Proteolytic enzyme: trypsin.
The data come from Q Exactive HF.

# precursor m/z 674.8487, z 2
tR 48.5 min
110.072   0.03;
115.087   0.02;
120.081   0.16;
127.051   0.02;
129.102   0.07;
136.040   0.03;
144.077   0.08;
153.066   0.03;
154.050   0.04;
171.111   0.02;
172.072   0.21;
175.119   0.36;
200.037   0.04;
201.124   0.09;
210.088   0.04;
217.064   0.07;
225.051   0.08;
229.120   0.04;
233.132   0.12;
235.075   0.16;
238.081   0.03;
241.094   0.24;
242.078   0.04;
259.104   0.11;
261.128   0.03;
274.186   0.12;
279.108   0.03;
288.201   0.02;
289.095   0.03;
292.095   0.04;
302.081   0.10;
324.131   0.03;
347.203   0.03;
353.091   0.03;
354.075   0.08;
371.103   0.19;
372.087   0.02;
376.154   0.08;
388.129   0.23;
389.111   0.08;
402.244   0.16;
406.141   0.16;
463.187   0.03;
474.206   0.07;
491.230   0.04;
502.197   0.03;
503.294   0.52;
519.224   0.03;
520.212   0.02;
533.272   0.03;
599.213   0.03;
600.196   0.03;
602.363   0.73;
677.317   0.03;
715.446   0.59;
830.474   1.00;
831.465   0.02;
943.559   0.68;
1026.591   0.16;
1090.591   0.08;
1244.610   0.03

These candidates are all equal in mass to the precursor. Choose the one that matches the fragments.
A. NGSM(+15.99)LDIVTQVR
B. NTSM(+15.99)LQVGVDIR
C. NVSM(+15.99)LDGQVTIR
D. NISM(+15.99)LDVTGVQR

Answer: A
Looking at matched b and y ions, we get 13 for A, 2 for B, 2 for C and 2 for D.

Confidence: 0.99
Interpreted peaks:
- 830.47: y7
- 602.36: y5
- 943.56: y8
- 715.45: y6
- 503.29: y4
- 175.12: y1
- 241.09: b3-18
- 388.13: b4-18
- 172.07: b2
- 402.24: y3
- 406.14: b4
- 1026.59: y9-64
- 235.08: SM(+15.99) internal
- 274.19: y2
- 233.13: M(+15.99)L-28 internal
- 259.10: b3
- 201.12: VT internal
- 389.11: b4-17
- 376.15: M(+15.99)LD internal
- 1090.59: y9
- 144.08: a2
- 217.06: SM(+15.99)-18 internal
- 292.10: GSM(+15.99) internal
- 491.23: a5
- 242.08: b3-17
- 229.12: LD internal
- 502.20: b5-17
- 261.13: M(+15.99)L internal
- 519.22: b5
- 463.19: SM(+15.99)LD internal